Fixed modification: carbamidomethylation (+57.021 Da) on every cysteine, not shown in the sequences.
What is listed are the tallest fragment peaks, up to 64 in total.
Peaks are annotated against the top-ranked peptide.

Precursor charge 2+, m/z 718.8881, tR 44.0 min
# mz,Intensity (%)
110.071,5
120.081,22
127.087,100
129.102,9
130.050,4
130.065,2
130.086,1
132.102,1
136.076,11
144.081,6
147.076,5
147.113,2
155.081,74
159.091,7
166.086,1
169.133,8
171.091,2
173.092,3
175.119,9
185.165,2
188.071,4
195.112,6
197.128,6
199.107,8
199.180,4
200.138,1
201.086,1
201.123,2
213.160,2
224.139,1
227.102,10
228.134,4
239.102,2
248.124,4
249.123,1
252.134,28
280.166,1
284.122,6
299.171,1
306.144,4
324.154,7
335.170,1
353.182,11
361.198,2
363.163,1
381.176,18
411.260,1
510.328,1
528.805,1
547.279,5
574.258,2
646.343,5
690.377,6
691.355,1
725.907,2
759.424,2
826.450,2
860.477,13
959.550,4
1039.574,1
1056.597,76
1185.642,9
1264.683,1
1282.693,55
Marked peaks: 127.087 (a2+), 155.081 (b2+), 159.091 (imm W), 169.133 (int. PV-CO), 175.119 (y1+), 185.165 (int. IV-CO), 195.112 (int. PP), 197.128 (int. PV), 199.107 (int. PE-CO), 201.123 (int. VT), 213.160 (int. IV), 224.139 (a3+), 227.102 (int. PE), 252.134 (b3+), 306.144 (int. PPE-H2O), 324.154 (int. PPE), 353.182 (a4+), 361.198 (y2+), 363.163 (b4-H2O+), 381.176 (b4+), 411.260 (int. PVTI), 510.328 (int. PVTIV), 528.805 (y8++), 547.279 (y3+), 646.343 (y4+), 690.377 (y11++), 759.424 (y5+), 860.477 (y6+), 959.550 (y7+), 1039.574 (y8-NH3+), 1056.597 (y8+), 1185.642 (y9+), 1264.683 (y10-H2O+), 1282.693 (y10+)
Sequence: GPPEPVTIVWWR, probability 0.99
Modifications: none | Chemical formula: C70H101N17O16 | Monoisotopic mass: 1435.7612 Da | Precursor error: +0.3 ppm | Matched intensity: 81% | From protein: Tyrosine-protein kinase receptor TYRO3 (TYRO3, Q06418) | Species: Homo sapiens | Observed mass: 1435.762 Da

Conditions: The sample is from Homo sapiens. Sample details: material: urine; clinical group: healthy; extract: protein fraction (ultrafiltration retentate, digested); fraction: fraction 6; method: LC-MS/MS, Q Exactive. MS2 fragmentation method: HCD.